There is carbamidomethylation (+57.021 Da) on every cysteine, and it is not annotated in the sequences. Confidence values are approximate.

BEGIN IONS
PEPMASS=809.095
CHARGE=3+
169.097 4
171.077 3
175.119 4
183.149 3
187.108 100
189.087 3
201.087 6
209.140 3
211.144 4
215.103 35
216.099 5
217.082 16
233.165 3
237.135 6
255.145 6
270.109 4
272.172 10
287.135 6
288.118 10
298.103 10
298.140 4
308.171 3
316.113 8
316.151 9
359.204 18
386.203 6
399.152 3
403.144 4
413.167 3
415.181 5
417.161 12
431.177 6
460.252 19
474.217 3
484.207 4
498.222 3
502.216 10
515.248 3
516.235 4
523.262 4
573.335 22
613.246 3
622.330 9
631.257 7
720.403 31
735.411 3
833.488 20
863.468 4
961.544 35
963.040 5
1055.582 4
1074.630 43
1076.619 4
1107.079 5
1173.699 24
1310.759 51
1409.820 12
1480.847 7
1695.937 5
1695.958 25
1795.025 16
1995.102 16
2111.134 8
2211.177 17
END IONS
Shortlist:
1) DVTDAEVSQAVHVLQLFLTSPR (prob. 0.99)
Elemental formula: C107H173N29O35; Calculated mass: 2424.2649 Da; Cleavages seen: 18 of 21; Stretches of unproven order: D1-V2, S8-A10
Annotation: 187.11 -> a2; 1310.76 -> y11; 1074.63 -> y9; 215.10 -> b2; 961.54 -> y8; 720.40 -> y6; 1695.96 -> y15; 1173.70 -> y10; 573.34 -> y5; 833.49 -> y7; 460.25 -> y4; 359.20 -> y3; 2211.18 -> y20; 1995.10 -> y18; 217.08 -> internal TD; 1795.03 -> y16; 417.16 -> internal TDAE; 1409.82 -> y12; 502.22 -> b5; 288.12 -> internal TDA; 298.10 -> internal DAE-H2O; 272.17 -> y2; 316.15 -> b3; 316.11 -> internal DAE; 631.26 -> b6; 287.14 -> internal SQA; 386.20 -> internal VSQA; 431.18 -> b4; 201.09 -> internal AE; 237.14 -> internal VH; 255.15 -> y2-NH3; 415.18 -> internal DAEV; 216.10 -> internal SQ; 298.14 -> b3-H2O; 484.21 -> b5-H2O; 270.11 -> internal TDA-H2O; 175.12 -> y1; 413.17 -> b4-H2O; 613.25 -> b6-H2O; 171.08 -> internal TS-H2O; 308.17 -> internal AVH; 189.09 -> internal TS; 474.22 -> a5; 209.14 -> internal VH-CO

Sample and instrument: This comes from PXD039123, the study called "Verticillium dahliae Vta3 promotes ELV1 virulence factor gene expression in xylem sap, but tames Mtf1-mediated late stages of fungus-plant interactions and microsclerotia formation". This one is from Verticillium dahliae JR2. The sample: strain: JR2; material: mycelium; medium: potato dextrose medium; time: 5 days growth; extract: GFP-Trap pull-down eluate. The peptides result from digestion with trypsin. For these measurements the instrument was Q Exactive HF. Charge deconvolution was applied to those fragments whose charge was readable.